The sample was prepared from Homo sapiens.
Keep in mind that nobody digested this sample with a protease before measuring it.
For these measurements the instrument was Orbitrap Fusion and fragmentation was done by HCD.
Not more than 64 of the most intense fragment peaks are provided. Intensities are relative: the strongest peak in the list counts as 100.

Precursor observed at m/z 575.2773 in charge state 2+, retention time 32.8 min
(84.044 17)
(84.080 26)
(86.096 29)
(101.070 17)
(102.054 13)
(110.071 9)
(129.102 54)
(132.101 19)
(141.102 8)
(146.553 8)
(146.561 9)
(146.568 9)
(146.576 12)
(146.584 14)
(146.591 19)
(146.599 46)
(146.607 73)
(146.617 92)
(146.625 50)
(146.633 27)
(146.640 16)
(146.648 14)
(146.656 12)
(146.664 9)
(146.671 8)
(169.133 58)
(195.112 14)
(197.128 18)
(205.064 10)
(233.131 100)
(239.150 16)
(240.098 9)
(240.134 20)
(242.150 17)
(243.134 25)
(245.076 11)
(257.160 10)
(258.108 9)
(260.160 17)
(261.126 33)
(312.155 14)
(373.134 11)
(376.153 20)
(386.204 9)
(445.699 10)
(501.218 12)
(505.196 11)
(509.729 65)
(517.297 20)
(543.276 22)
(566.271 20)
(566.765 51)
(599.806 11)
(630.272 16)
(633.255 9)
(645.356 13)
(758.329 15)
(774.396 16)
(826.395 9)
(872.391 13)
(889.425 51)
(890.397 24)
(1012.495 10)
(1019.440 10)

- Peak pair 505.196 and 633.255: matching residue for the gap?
  Taking the difference yields 128.059, in agreement with glutamine (Q), residue mass 128.059.

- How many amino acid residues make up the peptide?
  Length: 9 residues.

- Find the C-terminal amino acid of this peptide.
  Residue: leucine or isoleucine (L/I).

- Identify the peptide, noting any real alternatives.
  1. M[Oxidation]LDEQKEQL (confident)

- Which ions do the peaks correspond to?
  Imm-E-H2O (84.044); Imm-K-NH3 (84.080); Imm-L/I (86.096); Imm-Q (101.070); Imm-E (102.054); y(1) (132.101); b(2)-CH4SO (197.128); a(2) (233.131); y(2)-H2O (242.150); y(2)-NH3 (243.134); y(2) (260.160); b(2) (261.126); b(3)-CH4SO (312.155); internal-DEQ (373.134); b(3) (376.153); internal-EQK (386.204); b(7)^2 (445.699); b(8)-NH3^2 (501.218); b(4) (505.196); b(8)^2 (509.729); y(4) (517.297); parent-CH4SO^2 (543.276); parent-H2O^2 (566.271); parent-NH3^2 (566.765); b(5) (633.255); y(5) (645.356); y(6) (774.396); b(7)-CH4SO (826.395); y(7) (889.425); b(7) (890.397)

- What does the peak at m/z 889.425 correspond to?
  m/z 889.425 is y(7): the last 7 residues (DEQKEQL), charge 1+.